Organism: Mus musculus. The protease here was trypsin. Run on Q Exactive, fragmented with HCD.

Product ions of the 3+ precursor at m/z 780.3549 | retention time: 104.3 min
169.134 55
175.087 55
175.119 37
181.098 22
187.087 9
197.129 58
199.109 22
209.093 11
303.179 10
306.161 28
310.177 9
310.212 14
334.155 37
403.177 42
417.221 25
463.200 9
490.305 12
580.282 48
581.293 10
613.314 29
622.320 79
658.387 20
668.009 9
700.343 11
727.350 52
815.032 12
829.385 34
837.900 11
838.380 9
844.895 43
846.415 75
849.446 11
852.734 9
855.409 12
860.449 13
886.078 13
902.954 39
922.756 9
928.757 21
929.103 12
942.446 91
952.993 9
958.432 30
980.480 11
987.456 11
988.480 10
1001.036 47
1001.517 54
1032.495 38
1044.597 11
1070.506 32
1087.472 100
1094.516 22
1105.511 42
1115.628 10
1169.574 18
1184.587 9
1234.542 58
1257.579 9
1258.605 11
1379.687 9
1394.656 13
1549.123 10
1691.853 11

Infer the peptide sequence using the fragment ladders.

The precursor ion at m/z 780.3549 carries charge 3+, so its neutral mass is 2338.043 Da.

The y ladder begins at 19.018 (water plus a proton) and is read from the C-terminus:
y1 175.119: +156.101 = R
y2 303.179: +128.060 = Q
y3 417.221: +114.042 = N
y4 580.282: +163.061 = Y
y5 727.350: +147.068 = F
y6 855.409: +128.059 = Q
y7 942.446: +87.037 = S
y8 1105.511: +163.065 = Y
Delta mass, final y ion to intact peptide (MH+): 1233.54 = an open gap

b ions read from the N-terminal end; the starting point is a proton (1.007):
b? 403.177: +402.170 = an open gap
b? 613.314: +210.137 = a gap consistent with L/I + P
b? 700.343: +87.029 = S
b? 829.385: +129.042 = E
b? 958.432: +129.047 = E
b? 1087.472: +129.040 = E
b? 1234.542: +147.070 = F

Result: {402.170}{210.137}SEEEFYSQFYNQR, incomplete where a mass is shown.

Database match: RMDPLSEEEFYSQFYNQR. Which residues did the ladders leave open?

RMD accounts for the 402.170 gap (calc. 402.169).
PL accounts for the 210.137 gap (calc. 210.137).
Whole peptide: calculated 2338.032 Da, measured 2338.043.

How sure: 99%
Marked peaks:
y1: 175.12
y2: 303.18
b3: 403.18
y3: 417.22
y4: 580.28
b5: 613.31
b6: 700.34
y5: 727.35
b7: 829.39
y6-NH3: 838.38
y6: 855.41
y7: 942.45
b8: 958.43
b9: 1087.47
y8: 1105.51
b10: 1234.54
Looks chimeric with: FWEVISDEHGIDPTGTYHGDSDLQLER, charge 4, m/z 779.87; its peaks: b2 334.16, b3 463.20, y5 658.39, y7 860.45, y9 1032.50